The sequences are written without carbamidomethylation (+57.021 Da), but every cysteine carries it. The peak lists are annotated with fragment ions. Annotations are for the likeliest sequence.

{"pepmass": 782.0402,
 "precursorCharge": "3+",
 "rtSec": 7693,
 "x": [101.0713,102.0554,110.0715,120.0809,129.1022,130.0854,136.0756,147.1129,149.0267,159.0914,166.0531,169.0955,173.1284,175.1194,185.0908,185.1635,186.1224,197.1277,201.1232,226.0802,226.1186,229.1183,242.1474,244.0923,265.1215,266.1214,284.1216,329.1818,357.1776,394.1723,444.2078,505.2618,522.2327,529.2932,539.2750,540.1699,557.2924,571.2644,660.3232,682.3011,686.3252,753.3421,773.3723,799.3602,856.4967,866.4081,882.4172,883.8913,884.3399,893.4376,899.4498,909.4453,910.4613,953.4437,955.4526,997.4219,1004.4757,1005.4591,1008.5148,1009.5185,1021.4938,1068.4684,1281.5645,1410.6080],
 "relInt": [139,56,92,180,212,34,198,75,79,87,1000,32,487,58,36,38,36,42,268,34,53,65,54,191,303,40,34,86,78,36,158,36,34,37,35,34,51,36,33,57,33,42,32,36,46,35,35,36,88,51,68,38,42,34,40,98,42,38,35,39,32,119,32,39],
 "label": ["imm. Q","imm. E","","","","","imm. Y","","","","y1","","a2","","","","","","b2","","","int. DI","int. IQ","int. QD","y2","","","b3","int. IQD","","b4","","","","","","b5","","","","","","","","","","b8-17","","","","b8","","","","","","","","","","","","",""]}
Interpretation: SIQDIENVALKSENM(+15.99)YDLVM(+15.99)
Confidence in the match: fairly confident, 90%
Elemental formula: C99H162N24O37S2; Mass error: +0.6 ppm; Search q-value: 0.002; Protein: Calcitonin gene-related peptide type 1 receptor (Calcrl, Q9R1W5); Location: 444-463; Order not fixed by the main ion series: S1-I2, E6-V8, A9-L18

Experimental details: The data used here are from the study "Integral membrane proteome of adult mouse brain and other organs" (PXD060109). Source species: Mus musculus. The digesting enzyme was trypsin.